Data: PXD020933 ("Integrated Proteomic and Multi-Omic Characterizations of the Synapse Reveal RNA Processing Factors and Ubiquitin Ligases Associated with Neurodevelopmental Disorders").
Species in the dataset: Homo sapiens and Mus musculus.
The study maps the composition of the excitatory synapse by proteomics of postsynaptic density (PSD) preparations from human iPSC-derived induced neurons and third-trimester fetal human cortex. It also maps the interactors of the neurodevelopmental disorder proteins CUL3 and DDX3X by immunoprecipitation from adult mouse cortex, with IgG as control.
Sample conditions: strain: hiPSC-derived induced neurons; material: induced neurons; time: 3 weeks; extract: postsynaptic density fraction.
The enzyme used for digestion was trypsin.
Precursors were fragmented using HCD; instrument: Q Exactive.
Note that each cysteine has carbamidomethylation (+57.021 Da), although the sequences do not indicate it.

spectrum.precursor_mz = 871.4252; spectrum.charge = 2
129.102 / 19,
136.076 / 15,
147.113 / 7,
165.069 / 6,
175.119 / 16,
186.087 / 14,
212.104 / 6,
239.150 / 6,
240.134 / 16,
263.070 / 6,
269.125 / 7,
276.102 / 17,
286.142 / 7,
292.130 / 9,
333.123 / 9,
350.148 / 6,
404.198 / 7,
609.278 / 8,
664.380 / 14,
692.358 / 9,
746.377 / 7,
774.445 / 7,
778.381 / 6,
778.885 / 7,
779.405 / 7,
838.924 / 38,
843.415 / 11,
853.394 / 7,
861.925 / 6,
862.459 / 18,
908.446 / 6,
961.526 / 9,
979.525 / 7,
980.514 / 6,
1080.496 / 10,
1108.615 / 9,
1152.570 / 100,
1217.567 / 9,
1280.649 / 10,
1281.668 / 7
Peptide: GQM(+15.99)QKPFEDASFALR picked at isotope +1, probability 80%; or GQM(+15.99)EKPFEDASFALR, probability 10%
Precursor neutral mass: 1740.836 Da (M+1 peak)
Fragment matches for the first candidate: 175.119 is y1 | 186.087 is b2 | 269.125 is b3-64 | 333.123 is b3 | 404.198 is int. M(+15.99)QK | 664.380 is y6 | 778.381 is y13^2 | 778.885 is y13^2 isotope | 779.405 is y7 | 838.924 is precursor-64^2 | 861.925 is precursor-18^2 | 908.446 is y8 | 1152.570 is y10 | 1280.649 is y11